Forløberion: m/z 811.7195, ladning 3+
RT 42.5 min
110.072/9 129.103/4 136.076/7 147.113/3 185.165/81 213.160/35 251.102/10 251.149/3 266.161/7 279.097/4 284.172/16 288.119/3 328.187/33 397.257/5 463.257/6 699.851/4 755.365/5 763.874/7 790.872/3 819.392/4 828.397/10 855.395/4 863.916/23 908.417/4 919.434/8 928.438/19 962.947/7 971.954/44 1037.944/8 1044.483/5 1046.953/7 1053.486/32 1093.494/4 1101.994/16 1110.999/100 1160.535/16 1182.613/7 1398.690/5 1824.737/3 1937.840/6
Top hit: IVDYSEAEQTDEELREEIHK (prob. 0.99)
Mods: none; Chemical formula: C103H161N27O41; Calculated mass: 2432.1343 Da; Error: +1.0 ppm; Share of listed intensity explained: 93%; Source protein: Mitochondrial Rho GTPase 2 (RHOT2, Q8IXI1); Protein's organism: Homo sapiens; Measured neutral mass: 2432.137 Da; Order not fixed by the main ion series: T10-D11, E12-E17
Peak assignments: y1 = 147.113 | y2 = 284.172 | y3 = 397.257 | y9 = 1182.613 | y11 = 1398.690 | y11^2 = 699.851 | y12^2 = 763.874 | y13^2 = 828.397 | y14^2 = 863.916 | y15^2 = 928.438 | y16^2 = 971.954 | y17^2 = 1053.486 | y18^2 = 1110.999 | y19^2 = 1160.535 | b2 = 213.160 | b3 = 328.187 | y1-H2O = 129.103 | y2-H2O = 266.161 | y12-NH3^2 = 755.365 | y13-H2O^2 = 819.392 | y14-NH3^2 = 855.395 | y15-H2O^2 = 919.434 | y16-H2O^2 = 962.947 | y17-H2O^2 = 1044.483 | y18-H2O^2 = 1101.994 | a2 = 185.165 | int(YS) = 251.102 | int(IH) = 251.149 | int(DY) = 279.097 | int(SEA) = 288.119 | Imm-H = 110.072 | Imm-Y = 136.076

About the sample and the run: Biological source: Homo sapiens. Fragmentation method: HCD.